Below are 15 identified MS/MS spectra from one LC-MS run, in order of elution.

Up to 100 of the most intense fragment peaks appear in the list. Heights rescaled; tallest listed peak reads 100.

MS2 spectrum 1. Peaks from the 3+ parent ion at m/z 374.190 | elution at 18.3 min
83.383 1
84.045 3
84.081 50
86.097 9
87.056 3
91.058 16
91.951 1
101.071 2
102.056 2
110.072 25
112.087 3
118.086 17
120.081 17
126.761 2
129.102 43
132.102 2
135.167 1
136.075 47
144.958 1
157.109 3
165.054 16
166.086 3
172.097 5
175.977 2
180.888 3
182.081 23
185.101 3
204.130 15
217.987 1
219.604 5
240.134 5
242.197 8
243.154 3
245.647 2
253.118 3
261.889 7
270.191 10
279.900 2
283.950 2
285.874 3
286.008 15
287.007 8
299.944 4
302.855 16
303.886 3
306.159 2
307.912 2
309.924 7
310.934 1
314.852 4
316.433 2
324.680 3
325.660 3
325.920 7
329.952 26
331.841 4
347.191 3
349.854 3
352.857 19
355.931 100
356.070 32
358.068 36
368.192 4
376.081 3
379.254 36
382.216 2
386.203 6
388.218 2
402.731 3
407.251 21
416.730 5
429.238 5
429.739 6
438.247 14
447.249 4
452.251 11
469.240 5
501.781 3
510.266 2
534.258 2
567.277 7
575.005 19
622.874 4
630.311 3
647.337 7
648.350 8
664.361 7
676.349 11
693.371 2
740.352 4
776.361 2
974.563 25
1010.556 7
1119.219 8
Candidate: RIHM(ox)GEKAY
Confidence in the match: near certain, 99%
Assignments: 84.05 -> imm E-H2O; 84.08 -> imm K-NH3; 86.10 -> imm L/I; 102.06 -> imm E; 110.07 -> imm H; 112.09 -> imm R-NH3; 136.08 -> imm Y; 182.08 -> y1; 204.13 -> b3++; 242.20 -> a2; 253.12 -> y2; 270.19 -> b2; 306.16 -> b5++; 352.86 -> precursor-CH4SO+++; 368.19 -> precursor-H2O+++; 379.25 -> a3; 386.20 -> internal GEKA; 407.25 -> b3; 567.28 -> y5; 676.35 -> b6-CH4SO; 740.35 -> b6

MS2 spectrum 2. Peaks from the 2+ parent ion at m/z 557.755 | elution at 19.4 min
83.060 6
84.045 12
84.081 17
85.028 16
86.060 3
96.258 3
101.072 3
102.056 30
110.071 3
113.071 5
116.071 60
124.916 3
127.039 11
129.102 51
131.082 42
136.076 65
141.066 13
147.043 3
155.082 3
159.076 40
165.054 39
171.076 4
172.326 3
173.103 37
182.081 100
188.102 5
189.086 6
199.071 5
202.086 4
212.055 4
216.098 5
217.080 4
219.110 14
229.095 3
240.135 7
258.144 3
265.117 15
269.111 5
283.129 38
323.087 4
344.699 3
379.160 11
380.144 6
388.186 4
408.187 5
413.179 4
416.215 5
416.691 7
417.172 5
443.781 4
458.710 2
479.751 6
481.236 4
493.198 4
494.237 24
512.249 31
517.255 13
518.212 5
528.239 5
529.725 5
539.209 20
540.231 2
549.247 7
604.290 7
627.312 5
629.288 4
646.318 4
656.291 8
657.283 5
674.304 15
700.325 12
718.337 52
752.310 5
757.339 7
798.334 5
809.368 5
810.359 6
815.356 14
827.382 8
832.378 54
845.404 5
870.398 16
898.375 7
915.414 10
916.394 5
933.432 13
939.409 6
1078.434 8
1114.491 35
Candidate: ASEKTSNNTY
Confidence in the match: near certain, 99%
Assignments: 84.05 -> imm E-H2O; 84.08 -> imm K-NH3; 102.06 -> imm E; 131.08 -> a2; 136.08 -> imm Y; 141.07 -> b2-H2O; 159.08 -> b2; 171.08 -> internal TS-H2O; 182.08 -> y1; 188.10 -> internal NT-CO; 189.09 -> internal TS; 199.07 -> internal SE-H2O; 216.10 -> internal NT; 217.08 -> internal SE; 229.10 -> internal NN; 240.14 -> internal EK-H2O; 258.14 -> internal EK; 265.12 -> y2-H2O; 283.13 -> y2; 379.16 -> y3-H2O; 380.14 -> y3-NH3; 408.19 -> b8-NH3++; 416.22 -> b4; 416.69 -> b8++; 417.17 -> internal TSNN; 458.71 -> b9-NH3++; 493.20 -> y4-H2O; 517.26 -> b5; 549.25 -> precursor-NH3++; 604.29 -> b6; 700.33 -> b7-H2O; 718.34 -> b7; 809.37 -> y7-H2O; 810.36 -> y7-NH3; 815.36 -> b8-NH3; 827.38 -> y7; 832.38 -> b8; 915.41 -> b9-H2O; 916.39 -> b9-NH3; 933.43 -> b9; 939.41 -> y8-NH3

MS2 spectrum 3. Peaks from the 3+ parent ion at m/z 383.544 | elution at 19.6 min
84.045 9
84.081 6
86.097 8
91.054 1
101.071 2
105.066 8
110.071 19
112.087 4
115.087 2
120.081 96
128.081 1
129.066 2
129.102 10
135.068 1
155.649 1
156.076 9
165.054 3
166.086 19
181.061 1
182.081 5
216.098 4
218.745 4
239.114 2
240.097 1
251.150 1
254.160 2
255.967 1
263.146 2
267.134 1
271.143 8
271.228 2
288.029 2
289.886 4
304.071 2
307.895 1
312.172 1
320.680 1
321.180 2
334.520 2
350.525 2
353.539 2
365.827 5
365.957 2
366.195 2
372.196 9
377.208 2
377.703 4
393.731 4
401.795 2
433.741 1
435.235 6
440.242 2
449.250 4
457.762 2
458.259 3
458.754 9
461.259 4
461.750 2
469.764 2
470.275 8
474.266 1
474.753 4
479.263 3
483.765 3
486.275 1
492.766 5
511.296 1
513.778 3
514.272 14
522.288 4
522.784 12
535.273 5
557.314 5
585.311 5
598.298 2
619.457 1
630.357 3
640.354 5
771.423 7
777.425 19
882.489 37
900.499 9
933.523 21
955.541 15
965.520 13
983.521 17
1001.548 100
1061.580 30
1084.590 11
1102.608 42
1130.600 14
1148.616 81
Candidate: SQRPERKTF
Confidence in the match: near certain, 99%
Assignments: 84.05 -> imm E-H2O; 84.08 -> imm K-NH3; 101.07 -> imm Q; 112.09 -> imm R-NH3; 120.08 -> imm F; 166.09 -> y1; 216.10 -> b2; 267.13 -> y2; 372.20 -> b3; 377.70 -> b6++; 458.26 -> y7-H2O++; 458.75 -> y7-NH3++; 483.77 -> b8-NH3++; 511.30 -> internal PERK; 522.29 -> y8-H2O++; 522.78 -> y8-NH3++; 598.30 -> b5; 777.43 -> y6; 882.49 -> b7; 933.52 -> y7; 955.54 -> a8; 965.52 -> b8-H2O; 983.52 -> b8; 1061.58 -> y8; 1148.62 -> precursor

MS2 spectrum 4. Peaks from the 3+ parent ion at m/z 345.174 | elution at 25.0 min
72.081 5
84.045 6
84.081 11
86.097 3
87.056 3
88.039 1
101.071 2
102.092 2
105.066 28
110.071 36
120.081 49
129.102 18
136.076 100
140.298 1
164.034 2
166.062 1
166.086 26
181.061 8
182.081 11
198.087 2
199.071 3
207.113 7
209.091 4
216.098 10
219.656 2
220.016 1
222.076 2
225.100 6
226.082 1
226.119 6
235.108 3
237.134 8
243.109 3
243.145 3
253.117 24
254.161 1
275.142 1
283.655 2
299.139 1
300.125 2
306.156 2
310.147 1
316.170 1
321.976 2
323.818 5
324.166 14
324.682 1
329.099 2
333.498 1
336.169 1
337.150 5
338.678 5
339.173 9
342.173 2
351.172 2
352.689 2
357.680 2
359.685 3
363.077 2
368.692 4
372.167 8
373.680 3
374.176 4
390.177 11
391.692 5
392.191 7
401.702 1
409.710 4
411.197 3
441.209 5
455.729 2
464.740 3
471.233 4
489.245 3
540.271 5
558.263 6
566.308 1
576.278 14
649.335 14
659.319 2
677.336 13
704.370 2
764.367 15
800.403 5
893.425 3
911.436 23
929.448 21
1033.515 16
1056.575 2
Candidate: SQNKSVHSF
Confidence in the match: near certain, 99%
Assignments: 72.08 -> imm V; 84.05 -> imm Q-NH3; 84.08 -> imm K-NH3; 87.06 -> imm N; 101.07 -> imm Q; 110.07 -> imm H; 120.08 -> imm F; 166.09 -> y1; 198.09 -> b2-H2O; 199.07 -> b2-NH3; 216.10 -> b2; 225.10 -> internal HS; 235.11 -> y2-H2O; 237.13 -> internal VH; 243.11 -> internal QN; 243.15 -> internal NK; 253.12 -> y2; 306.16 -> internal SVH-H2O; 324.17 -> internal SVH; 339.17 -> precursor-H2O+++; 352.69 -> y6++; 372.17 -> y3-H2O; 390.18 -> y3; 409.71 -> y7++; 411.20 -> internal SVHS; 441.21 -> b4-NH3; 464.74 -> y8-H2O++; 471.23 -> y4-H2O; 489.25 -> y4; 558.26 -> y5-H2O; 576.28 -> y5; 704.37 -> y6; 764.37 -> b7-NH3; 800.40 -> y7-H2O; 929.45 -> y8-NH3

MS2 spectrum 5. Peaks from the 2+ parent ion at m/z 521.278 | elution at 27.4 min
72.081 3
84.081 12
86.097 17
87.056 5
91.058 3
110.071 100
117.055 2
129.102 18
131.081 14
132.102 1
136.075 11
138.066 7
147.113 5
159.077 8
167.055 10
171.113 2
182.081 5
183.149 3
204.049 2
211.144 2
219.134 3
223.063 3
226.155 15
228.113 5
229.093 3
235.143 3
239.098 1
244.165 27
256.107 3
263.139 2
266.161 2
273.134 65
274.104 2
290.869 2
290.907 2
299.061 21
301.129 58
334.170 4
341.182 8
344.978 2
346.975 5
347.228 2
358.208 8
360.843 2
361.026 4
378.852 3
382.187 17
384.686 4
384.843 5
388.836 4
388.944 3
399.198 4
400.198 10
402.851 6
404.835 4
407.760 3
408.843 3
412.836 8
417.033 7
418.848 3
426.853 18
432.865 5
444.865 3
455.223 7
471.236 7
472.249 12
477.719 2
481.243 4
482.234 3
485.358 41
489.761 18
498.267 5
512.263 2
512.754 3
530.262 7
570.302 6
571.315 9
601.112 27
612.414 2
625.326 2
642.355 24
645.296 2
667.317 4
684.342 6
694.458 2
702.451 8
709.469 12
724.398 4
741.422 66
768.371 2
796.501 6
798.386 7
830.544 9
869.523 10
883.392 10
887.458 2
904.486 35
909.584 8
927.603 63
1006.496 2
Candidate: HYVAVNNPK
Confidence in the match: near certain, 99%
Assignments: 72.08 -> imm V; 84.08 -> imm K-NH3; 87.06 -> imm N; 110.07 -> imm H; 129.10 -> y1-H2O; 136.08 -> imm Y; 147.11 -> y1; 171.11 -> internal VA; 226.16 -> y2-H2O; 228.11 -> y4-NH3++; 229.09 -> internal NN; 235.14 -> internal YV-CO; 244.17 -> y2; 263.14 -> internal YV; 273.13 -> a2; 301.13 -> b2; 341.18 -> y3-NH3; 358.21 -> y3; 382.19 -> b3-H2O; 399.20 -> internal AVNN; 400.20 -> b3; 455.22 -> y4-NH3; 471.24 -> b4; 472.25 -> y4; 570.30 -> b5; 571.32 -> y5; 625.33 -> y6-NH3; 642.36 -> y6; 667.32 -> b6-NH3; 684.34 -> b6; 724.40 -> y7-NH3; 741.42 -> y7; 798.39 -> b7; 887.46 -> y8-NH3; 904.49 -> y8
Probably mixed in: IPKKVQKSL/2 at m/z 520.85, with 132.10 -> y1; 211.14 -> b2; 219.13 -> y2; 347.23 -> y3; 694.46 -> b6; 702.45 -> y6; 830.54 -> y7; 909.58 -> b8

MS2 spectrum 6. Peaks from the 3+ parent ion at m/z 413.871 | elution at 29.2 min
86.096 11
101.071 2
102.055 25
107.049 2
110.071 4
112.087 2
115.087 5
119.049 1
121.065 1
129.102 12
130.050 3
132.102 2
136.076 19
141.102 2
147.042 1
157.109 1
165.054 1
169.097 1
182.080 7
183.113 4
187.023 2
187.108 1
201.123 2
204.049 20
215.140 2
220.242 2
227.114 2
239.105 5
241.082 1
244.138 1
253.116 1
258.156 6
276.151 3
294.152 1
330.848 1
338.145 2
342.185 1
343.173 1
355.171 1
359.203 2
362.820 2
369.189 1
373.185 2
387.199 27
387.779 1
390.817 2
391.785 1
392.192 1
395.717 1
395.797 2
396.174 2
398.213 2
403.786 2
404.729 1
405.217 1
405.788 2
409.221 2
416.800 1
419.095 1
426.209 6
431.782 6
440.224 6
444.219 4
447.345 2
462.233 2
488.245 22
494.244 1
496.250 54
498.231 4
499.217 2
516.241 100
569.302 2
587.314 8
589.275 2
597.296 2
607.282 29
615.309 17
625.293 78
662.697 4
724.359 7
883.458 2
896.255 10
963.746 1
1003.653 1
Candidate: RTEEVESRAY
Confidence in the match: near certain, 99%
Assignments: 102.06 -> imm E; 112.09 -> imm R-NH3; 136.08 -> imm Y; 182.08 -> y1; 244.14 -> internal SR; 253.12 -> y2; 258.16 -> b2; 355.17 -> internal ESR-H2O; 359.20 -> a3; 369.19 -> b3-H2O; 373.19 -> internal ESR; 387.20 -> b3; 392.19 -> y3-NH3; 409.22 -> y3; 444.22 -> internal ESRA; 488.25 -> a4; 494.24 -> b8++; 496.25 -> y4; 498.23 -> b4-H2O; 499.22 -> b4-NH3; 516.24 -> b4; 587.31 -> a5; 597.30 -> b5-H2O; 607.28 -> y5-H2O; 615.31 -> b5; 625.29 -> y5; 724.36 -> y6

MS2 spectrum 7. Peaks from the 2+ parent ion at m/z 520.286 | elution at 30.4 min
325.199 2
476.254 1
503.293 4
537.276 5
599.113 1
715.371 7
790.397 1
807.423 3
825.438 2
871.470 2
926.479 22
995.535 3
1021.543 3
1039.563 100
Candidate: APRPDGGRTL
Confidence in the match: very likely, 90%
Assignments: 325.20 -> b3; 476.25 -> y9-NH3++; 503.29 -> y5; 537.28 -> b5; 715.37 -> y7; 790.40 -> b8-NH3; 807.42 -> b8; 871.47 -> y8; 1039.56 -> precursor

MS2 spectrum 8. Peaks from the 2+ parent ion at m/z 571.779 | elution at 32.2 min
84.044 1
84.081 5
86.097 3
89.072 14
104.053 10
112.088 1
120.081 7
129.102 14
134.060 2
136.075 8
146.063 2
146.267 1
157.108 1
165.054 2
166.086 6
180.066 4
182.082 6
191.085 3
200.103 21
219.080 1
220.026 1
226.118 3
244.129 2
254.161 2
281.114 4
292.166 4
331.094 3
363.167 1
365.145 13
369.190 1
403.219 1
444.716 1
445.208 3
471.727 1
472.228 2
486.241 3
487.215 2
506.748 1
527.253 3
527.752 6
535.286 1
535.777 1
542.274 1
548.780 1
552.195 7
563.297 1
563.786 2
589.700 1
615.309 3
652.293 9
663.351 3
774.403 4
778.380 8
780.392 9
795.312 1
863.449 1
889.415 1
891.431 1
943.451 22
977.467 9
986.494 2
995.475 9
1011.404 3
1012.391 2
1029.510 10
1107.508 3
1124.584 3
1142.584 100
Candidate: AQYKKDGADF
Confidence in the match: near certain, 99%
Assignments: 84.04 -> imm Q-NH3; 84.08 -> imm K-NH3; 120.08 -> imm F; 136.08 -> imm Y; 166.09 -> y1; 200.10 -> b2; 281.11 -> y2; 363.17 -> b3; 472.23 -> y8++; 527.25 -> y9-H2O++; 535.29 -> internal YKKD; 652.29 -> y6; 780.39 -> y7; 943.45 -> y8; 977.47 -> b9

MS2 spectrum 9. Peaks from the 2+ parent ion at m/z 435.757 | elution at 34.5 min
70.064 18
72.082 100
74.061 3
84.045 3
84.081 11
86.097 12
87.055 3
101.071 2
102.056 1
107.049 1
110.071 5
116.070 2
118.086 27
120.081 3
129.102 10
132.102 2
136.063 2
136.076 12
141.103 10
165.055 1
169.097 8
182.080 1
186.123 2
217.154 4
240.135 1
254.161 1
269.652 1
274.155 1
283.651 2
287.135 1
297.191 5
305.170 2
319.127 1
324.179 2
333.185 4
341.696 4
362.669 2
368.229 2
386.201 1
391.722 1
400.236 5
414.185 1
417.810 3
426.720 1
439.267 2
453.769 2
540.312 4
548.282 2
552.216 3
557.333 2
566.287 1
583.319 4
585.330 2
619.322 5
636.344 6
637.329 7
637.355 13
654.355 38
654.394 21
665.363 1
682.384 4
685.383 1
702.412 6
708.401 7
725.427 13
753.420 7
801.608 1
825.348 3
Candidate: APAKATNVV
Confidence in the match: near certain, 99%
Assignments: 70.06 -> imm P; 72.08 -> imm V; 74.06 -> imm T; 84.08 -> imm K-NH3; 87.06 -> imm N; 118.09 -> y1; 141.10 -> a2; 169.10 -> b2; 217.15 -> y2; 240.14 -> b3; 287.14 -> internal ATN; 297.19 -> internal PAK; 368.23 -> b4; 386.20 -> internal ATNV; 391.72 -> y8-NH3++; 400.24 -> y8++; 439.27 -> b5; 540.31 -> b6; 583.32 -> internal PAKATN; 636.34 -> b7-H2O; 637.33 -> b7-NH3; 654.36 -> b7; 685.38 -> y7-NH3; 702.41 -> y7; 725.43 -> a8; 753.42 -> b8

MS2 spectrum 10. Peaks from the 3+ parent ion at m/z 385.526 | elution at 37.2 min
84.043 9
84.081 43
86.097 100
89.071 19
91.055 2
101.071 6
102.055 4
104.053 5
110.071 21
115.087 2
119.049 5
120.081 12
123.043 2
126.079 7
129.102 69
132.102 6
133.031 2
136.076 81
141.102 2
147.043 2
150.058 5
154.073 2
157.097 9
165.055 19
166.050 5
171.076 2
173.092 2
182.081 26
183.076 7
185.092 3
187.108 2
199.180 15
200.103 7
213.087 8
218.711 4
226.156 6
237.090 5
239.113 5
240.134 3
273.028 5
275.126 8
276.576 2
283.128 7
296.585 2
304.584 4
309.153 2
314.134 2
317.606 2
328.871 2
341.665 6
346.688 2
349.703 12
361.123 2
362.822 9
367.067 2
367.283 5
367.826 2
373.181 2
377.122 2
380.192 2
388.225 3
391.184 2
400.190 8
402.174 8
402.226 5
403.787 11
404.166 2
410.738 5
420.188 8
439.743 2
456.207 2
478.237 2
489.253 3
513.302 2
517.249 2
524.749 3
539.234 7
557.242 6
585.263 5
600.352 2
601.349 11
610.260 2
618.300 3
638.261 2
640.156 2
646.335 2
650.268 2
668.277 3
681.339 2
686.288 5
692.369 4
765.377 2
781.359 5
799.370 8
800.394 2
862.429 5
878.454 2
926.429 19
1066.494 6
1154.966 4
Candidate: AQGVLEHHTY
Confidence in the match: near certain, 99%
Assignments: 84.04 -> imm E-H2O; 86.10 -> imm L/I; 101.07 -> imm Q; 102.06 -> imm E; 110.07 -> imm H; 129.10 -> internal GV-CO; 136.08 -> imm Y; 157.10 -> internal GV; 182.08 -> y1; 183.08 -> b2-NH3; 200.10 -> b2; 239.11 -> b3-H2O; 275.13 -> internal HH; 283.13 -> y2; 380.19 -> internal LEH; 391.18 -> y6-H2O++; 400.19 -> y6++; 402.17 -> y3-H2O; 404.17 -> internal EHH; 420.19 -> y3; 478.24 -> y8++; 517.25 -> internal LEHH; 539.23 -> y4-H2O; 557.24 -> y4; 668.28 -> y5-H2O; 686.29 -> y5; 781.36 -> y6-H2O; 799.37 -> y6; 1066.49 -> y9-NH3

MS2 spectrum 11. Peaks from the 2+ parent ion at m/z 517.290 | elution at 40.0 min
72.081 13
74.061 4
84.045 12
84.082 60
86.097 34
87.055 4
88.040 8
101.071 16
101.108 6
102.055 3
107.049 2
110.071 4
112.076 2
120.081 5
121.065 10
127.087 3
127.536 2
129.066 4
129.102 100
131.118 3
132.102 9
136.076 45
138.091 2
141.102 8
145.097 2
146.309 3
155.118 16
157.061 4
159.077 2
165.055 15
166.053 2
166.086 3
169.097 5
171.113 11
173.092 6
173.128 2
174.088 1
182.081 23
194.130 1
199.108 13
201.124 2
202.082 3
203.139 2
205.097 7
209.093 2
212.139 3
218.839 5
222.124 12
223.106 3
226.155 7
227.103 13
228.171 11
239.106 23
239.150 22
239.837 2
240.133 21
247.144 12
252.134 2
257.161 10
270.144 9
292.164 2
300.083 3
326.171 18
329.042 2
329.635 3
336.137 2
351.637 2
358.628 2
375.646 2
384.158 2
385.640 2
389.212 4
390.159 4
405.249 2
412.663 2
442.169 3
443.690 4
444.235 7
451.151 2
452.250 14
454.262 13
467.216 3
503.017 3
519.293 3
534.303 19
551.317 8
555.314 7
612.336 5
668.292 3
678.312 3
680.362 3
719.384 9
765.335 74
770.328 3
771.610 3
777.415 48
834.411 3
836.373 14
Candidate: KQPEVKTGF
Confidence in the match: near certain, 99%
Assignments: 72.08 -> imm V; 74.06 -> imm T; 84.05 -> imm E-H2O; 84.08 -> imm K-NH3; 101.07 -> imm Q; 101.11 -> a1; 102.06 -> imm E; 120.08 -> imm F; 166.09 -> y1; 205.10 -> y2-H2O; 223.11 -> y2; 239.15 -> b2-H2O; 240.13 -> b2-NH3; 257.16 -> b2; 389.21 -> y7++; 444.24 -> y8-H2O++; 452.25 -> y4; 551.32 -> y5; 680.36 -> y6; 777.42 -> y7

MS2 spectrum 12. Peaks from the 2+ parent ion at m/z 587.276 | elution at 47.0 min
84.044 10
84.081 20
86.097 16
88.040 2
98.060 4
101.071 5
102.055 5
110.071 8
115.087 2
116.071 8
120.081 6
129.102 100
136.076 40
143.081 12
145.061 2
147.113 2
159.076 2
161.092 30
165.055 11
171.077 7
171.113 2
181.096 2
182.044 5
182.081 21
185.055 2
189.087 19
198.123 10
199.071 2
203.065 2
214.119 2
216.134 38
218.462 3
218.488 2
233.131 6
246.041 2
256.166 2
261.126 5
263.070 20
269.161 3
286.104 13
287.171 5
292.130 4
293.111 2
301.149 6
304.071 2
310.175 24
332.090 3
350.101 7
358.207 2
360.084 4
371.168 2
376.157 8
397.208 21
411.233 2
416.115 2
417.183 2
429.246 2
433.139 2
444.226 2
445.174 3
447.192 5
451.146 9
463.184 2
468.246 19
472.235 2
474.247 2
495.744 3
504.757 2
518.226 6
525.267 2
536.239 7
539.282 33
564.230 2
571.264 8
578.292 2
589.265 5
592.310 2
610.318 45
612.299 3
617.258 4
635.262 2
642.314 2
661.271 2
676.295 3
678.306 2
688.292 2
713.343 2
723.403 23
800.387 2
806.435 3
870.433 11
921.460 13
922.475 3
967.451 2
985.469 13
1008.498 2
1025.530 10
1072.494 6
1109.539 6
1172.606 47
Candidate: TSDM(ox)LAAASKY
Confidence in the match: near certain, 99%
Assignments: 84.08 -> imm K-NH3; 86.10 -> imm L/I; 88.04 -> imm D; 115.09 -> internal AA-CO; 136.08 -> imm Y; 143.08 -> internal AA; 159.08 -> internal AS; 161.09 -> a2; 171.08 -> b2-H2O; 182.08 -> y1; 185.06 -> internal SD-H2O; 189.09 -> b2; 198.12 -> internal SK-H2O; 203.07 -> internal SD; 214.12 -> internal AAA; 216.13 -> internal SK; 233.13 -> internal M(ox)L-CO; 256.17 -> internal LAA; 261.13 -> internal M(ox)L; 263.07 -> internal DM(ox); 269.16 -> internal ASK-H2O; 286.10 -> b3-H2O; 287.17 -> internal ASK; 301.15 -> internal AAAS; 310.18 -> y2; 332.09 -> internal SDM(ox)-H2O; 350.10 -> internal SDM(ox); 358.21 -> internal AASK; 397.21 -> y3; 433.14 -> b4-H2O; 447.19 -> internal DM(ox)LA; 451.15 -> b4; 463.18 -> internal SDM(ox)L; 468.25 -> y4; 536.24 -> a5; 539.28 -> y5; 564.23 -> b5; 592.31 -> y6-H2O; 610.32 -> y6; 617.26 -> b6-H2O; 635.26 -> b6; 688.29 -> b7-H2O; 713.34 -> b8-CH4SO; 723.40 -> y7; 806.44 -> y8-CH4SO; 870.43 -> y8; 921.46 -> y9-CH4SO; 967.45 -> y9-H2O; 985.47 -> y9; 1008.50 -> y10-CH4SO; 1072.49 -> y10

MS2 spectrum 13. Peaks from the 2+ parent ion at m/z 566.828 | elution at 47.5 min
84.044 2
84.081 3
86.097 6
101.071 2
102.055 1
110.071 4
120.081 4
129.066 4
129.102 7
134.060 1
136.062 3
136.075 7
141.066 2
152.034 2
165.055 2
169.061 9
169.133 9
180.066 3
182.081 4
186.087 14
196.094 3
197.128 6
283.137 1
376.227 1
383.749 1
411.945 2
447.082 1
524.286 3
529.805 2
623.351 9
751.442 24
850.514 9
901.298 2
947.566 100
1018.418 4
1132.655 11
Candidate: GQPVKVRVSY
Confidence in the match: near certain, 99%
Assignments: 84.04 -> imm Q-NH3; 84.08 -> imm K-NH3; 101.07 -> imm Q; 136.08 -> imm Y; 169.06 -> b2-NH3; 169.13 -> internal PV-CO; 182.08 -> y1; 186.09 -> b2; 197.13 -> internal PV; 283.14 -> b3; 376.23 -> y6++; 524.29 -> y4; 529.81 -> y9-NH3++; 623.35 -> y5; 751.44 -> y6; 850.51 -> y7; 947.57 -> y8

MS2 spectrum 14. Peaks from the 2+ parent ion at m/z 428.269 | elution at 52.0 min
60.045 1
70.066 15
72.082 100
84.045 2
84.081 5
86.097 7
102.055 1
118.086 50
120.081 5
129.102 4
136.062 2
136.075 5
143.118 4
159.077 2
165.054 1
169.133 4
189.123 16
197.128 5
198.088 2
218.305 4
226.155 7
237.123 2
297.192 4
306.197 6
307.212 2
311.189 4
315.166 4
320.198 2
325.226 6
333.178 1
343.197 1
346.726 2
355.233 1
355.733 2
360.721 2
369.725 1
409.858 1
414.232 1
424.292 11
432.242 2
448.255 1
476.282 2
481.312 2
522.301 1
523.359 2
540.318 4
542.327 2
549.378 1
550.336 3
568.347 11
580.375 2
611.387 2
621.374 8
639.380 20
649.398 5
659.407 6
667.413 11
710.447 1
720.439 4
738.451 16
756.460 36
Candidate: VPKVVGSAV
Confidence in the match: near certain, 99%
Assignments: 60.05 -> imm S; 70.07 -> imm P; 72.08 -> imm V; 84.08 -> imm K-NH3; 118.09 -> y1; 159.08 -> internal SA; 169.13 -> a2; 189.12 -> y2; 197.13 -> b2; 226.16 -> internal PK; 307.21 -> b3-H2O; 315.17 -> y4-H2O; 325.23 -> b3; 333.18 -> y4; 343.20 -> internal VVGS; 360.72 -> b8-H2O++; 369.73 -> b8++; 414.23 -> y5-H2O; 424.29 -> b4; 432.24 -> y5; 481.31 -> internal PKVVG; 523.36 -> b5; 568.35 -> internal PKVVGS; 580.38 -> b6; 649.40 -> b7-H2O; 659.41 -> y7; 667.41 -> b7; 720.44 -> b8-H2O; 738.45 -> b8; 756.46 -> y8

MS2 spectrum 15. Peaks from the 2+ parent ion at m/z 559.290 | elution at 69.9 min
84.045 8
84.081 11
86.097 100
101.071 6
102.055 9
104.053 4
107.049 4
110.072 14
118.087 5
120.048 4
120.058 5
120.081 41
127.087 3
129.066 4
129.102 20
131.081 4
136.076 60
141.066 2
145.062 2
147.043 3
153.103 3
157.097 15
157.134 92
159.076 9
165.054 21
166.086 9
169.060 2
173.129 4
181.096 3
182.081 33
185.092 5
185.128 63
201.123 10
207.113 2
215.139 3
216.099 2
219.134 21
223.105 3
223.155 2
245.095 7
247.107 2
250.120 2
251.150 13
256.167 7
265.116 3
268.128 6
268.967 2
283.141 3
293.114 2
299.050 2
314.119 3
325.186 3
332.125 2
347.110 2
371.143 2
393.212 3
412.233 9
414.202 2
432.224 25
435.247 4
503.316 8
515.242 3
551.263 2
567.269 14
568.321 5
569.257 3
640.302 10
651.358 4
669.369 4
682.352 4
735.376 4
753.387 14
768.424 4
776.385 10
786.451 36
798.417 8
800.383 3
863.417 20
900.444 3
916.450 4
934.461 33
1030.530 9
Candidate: SPM(ox)PWKGVTV
Confidence in the match: very likely, 90%
Assignments: 84.08 -> imm K-NH3; 104.05 -> imm M; 118.09 -> y1; 157.10 -> a2; 185.09 -> b2; 201.12 -> y2-H2O; 219.13 -> y2; 268.13 -> b3-CH4SO; 314.12 -> b3-H2O; 332.13 -> b3; 503.32 -> y5; 551.26 -> b5-CH4SO; 786.45 -> y7; 800.38 -> b7; 916.45 -> y8-NH3; 1030.53 -> y9

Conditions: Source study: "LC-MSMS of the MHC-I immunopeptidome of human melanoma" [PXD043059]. Sample source (organism): Homo sapiens. Recorded for this sample: extract: MHC class I immunoprecipitated peptides. These peptides were analyzed without prior protease digestion. Instrument | orbitrap.